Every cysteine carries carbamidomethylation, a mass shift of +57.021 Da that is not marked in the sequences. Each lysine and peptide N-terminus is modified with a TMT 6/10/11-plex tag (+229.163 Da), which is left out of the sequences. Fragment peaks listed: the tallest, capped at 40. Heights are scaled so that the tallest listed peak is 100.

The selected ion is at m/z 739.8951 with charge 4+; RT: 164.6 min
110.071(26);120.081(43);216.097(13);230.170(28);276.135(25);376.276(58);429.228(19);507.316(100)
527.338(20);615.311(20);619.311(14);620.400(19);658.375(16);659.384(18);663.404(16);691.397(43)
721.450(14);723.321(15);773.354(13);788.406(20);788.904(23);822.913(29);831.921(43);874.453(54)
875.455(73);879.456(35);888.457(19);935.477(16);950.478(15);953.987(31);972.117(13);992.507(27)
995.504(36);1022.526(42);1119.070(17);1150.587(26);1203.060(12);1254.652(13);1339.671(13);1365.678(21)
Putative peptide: QNSYVEIFEHVSLMTLDTIMK (98%)
Modified residues: only the fixed ones | Formula: C127[13C]8H216N28[15N]2O39S2 | Monoisotopic mass: 2955.5491 Da | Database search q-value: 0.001 | Precursor neutral mass: 2955.551 Da
Matched peaks:
mz,ion
110.071,immonium H
120.081,immonium F
230.170,whole tag
376.276,y1
507.316,y2
620.400,y3
721.450,y4
788.406,b11++
788.904,b11++ M+1
822.913,b12-H2O++
831.921,b12++
879.456,b13-H2O++
888.457,b13++
950.478,b6
953.987,b14++
995.504,b15-H2O++
1339.671,b9

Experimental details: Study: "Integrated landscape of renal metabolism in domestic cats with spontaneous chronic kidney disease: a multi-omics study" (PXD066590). The sample under study is from Felis catus. The sample: material: kidney medulla. Proteins were cut into peptides with trypsin. For these measurements the instrument was Orbitrap Fusion Lumos.